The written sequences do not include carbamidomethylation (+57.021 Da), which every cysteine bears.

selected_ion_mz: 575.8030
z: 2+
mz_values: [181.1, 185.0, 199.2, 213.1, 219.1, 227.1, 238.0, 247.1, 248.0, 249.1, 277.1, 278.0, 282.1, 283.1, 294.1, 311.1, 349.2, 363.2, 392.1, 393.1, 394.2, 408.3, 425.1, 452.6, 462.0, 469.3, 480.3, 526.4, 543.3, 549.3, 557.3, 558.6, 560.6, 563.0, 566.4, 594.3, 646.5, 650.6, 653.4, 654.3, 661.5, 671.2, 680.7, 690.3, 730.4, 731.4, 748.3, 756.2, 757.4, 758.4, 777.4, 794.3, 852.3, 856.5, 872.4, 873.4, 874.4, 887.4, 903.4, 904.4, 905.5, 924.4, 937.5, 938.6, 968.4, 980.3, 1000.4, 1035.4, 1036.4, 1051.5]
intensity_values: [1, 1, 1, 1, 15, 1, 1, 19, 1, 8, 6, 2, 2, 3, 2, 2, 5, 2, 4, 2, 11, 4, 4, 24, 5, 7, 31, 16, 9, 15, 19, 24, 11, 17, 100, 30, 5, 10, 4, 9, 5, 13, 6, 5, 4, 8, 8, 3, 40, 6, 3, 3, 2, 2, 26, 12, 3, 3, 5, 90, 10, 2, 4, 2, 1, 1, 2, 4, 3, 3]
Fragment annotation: 181.1 y1 | 219.1 a2 | 247.1 b2 | 282.1 y2 | 394.2 b3 | 452.6 y7++ | 480.3 y4 | 526.4 y8++ | 557.3 b4 | 566.4 parent-H2O++ | 594.3 y5 | 653.4 b5-H2O | 654.3 b5-NH3 | 671.2 b5 | 757.4 y6 | 758.4 y6 13C | 852.3 b7-NH3 | 887.4 y7-NH3 | 904.4 y7 | 905.5 y7 13C | 1051.5 y8
Putative peptide: VFFYNPTTR[+6.0201], 99%
PTMs: a heavy SILAC label on R9 | Molecular formula: C49[13C]6H77N13O14 | Monoisotopic mass: 1149.5914 Da | Source protein: Transcription elongation regulator 1 (TCERG1, O14776) | Location: 544-552 | Organism: Homo sapiens | Residues whose order the peaks leave open: P6-T7

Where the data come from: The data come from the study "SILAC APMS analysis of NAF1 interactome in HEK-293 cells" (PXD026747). Source organism: Homo sapiens. Experimental condition: strain: Flp-In T-REx 293; material: cells; time: 3 h induction. Proteolytic enzyme: trypsin. The measurements were made on LTQ Orbitrap Elite. Fragment tolerance: 0.5 m/z.